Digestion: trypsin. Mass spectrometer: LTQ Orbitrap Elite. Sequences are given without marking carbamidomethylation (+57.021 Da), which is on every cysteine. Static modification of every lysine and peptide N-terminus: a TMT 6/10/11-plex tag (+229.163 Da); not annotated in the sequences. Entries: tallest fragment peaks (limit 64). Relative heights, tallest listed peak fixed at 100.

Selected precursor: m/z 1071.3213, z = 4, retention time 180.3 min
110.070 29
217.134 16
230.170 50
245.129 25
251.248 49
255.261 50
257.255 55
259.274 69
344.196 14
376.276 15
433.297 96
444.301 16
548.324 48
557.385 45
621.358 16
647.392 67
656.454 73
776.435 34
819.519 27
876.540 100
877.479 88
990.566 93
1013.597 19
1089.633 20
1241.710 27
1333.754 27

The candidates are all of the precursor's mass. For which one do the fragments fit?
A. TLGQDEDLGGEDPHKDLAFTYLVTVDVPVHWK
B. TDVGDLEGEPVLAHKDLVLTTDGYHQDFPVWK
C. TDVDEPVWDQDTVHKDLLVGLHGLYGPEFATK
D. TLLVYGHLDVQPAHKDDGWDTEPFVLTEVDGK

D, that is, TLLVYGHLDVQPAHKDDGWDTEPFVLTEVDGK.

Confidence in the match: 0.99
Annotated peaks: {"immonium H": 110.070, "int(PF-28)": 217.134, "intact tag": 230.170, "int(PF)": 245.129, "int(PFV)": 344.196, "y1": 376.276, "y2": 433.297, "b2": 444.301, "y3": 548.324, "b3": 557.385, "b9(2+)": 621.358, "y4": 647.392, "b4": 656.454, "y5": 776.435, "b5": 819.519, "b6": 876.540, "y6": 877.479, "y7": 990.566, "b7": 1013.597, "y8": 1089.633, "b9": 1241.710, "y10": 1333.754}